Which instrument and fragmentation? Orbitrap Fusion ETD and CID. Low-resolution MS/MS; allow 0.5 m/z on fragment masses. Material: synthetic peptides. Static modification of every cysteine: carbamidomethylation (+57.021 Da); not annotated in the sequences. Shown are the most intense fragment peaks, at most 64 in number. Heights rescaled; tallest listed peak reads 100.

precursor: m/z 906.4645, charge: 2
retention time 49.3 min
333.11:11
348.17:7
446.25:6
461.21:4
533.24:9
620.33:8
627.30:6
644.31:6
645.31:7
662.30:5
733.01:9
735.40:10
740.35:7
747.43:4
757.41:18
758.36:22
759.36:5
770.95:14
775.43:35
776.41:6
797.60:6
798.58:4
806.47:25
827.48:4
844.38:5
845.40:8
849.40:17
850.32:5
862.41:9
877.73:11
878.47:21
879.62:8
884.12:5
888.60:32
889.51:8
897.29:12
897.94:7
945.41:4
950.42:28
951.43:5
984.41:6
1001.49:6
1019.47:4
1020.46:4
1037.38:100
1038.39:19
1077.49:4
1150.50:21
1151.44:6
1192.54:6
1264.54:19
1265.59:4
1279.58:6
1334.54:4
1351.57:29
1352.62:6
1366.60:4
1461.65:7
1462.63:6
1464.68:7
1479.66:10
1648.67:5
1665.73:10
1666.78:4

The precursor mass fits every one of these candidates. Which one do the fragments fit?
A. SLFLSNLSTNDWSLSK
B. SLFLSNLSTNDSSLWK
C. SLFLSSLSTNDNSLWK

The answer is B, SLFLSNLSTNDSSLWK. Matching b and y ions: 19 for A, 25 for B and 14 for C.

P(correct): 99%
Interpreted peaks:
  333.11 y2
  446.25 y3
  533.24 y4
  620.33 y5
  735.40 y6
  849.40 y7
  950.42 y8
  1037.38 y9
  1150.50 y10
  1264.54 y11
  1351.57 y12
  1464.68 y13
  733.01 y13 2+
  806.47 y14 2+
  348.17 b3
  461.21 b4
  662.30 b6
  775.43 b7
  862.41 b8
  1077.49 b10
  1192.54 b11
  1279.58 b12
  1366.60 b13
  1479.66 b14
  1665.73 b15
  1019.47 y9-H2O
  1020.46 y9-NH3
  1334.54 y12-NH3
  644.31 b6-H2O
  645.31 b6-NH3
  757.41 b7-H2O
  758.36 b7-NH3
  844.38 b8-H2O
  845.40 b8-NH3
  945.41 b9-H2O
  1461.65 b14-H2O
  1648.67 b15-NH3
  747.43 a7
  897.29 parent-H2O 2+
  759.36 b7-NH3 iso1
  776.41 b7 iso1
  850.32 y7 iso1
  951.43 y8 iso1
  1038.39 y9 iso1
  1151.44 y10 iso1
  1265.59 y11 iso1
  1352.62 y12 iso1
  1666.78 b15 iso1